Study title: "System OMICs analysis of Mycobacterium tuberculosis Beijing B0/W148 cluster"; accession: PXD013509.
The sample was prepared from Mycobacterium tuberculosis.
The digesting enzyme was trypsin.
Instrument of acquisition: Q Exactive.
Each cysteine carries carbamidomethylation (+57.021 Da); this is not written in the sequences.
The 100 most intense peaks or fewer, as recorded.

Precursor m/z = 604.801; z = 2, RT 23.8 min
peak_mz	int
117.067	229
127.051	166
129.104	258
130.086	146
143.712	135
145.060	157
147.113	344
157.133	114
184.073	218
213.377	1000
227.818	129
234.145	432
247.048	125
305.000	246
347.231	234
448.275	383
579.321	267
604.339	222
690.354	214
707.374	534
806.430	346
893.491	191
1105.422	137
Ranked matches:
* GSGNSVQMTLSK | 99%
Modified residues: none
Chemical formula: C48H85N15O19S
Theoretical neutral mass: 1207.5867 Da
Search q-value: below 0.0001
From protein: Lipoarabinomannan carrier protein LprG (lprG, P9WK45)
Location: 212-223
Observed mass: 1207.587 Da
Residues the ladder does not order: G1-S2, G3-N4
Ion assignments: 117.067: a2, 127.051: b2-H2O, 130.086: y1-NH3, 145.060: b2, 147.113: y1, 184.073: b3-H2O, 234.145: y2, 347.231: y3, 448.275: y4, 579.321: y5, 690.354: y6-NH3, 707.374: y6, 806.430: y7, 893.491: y8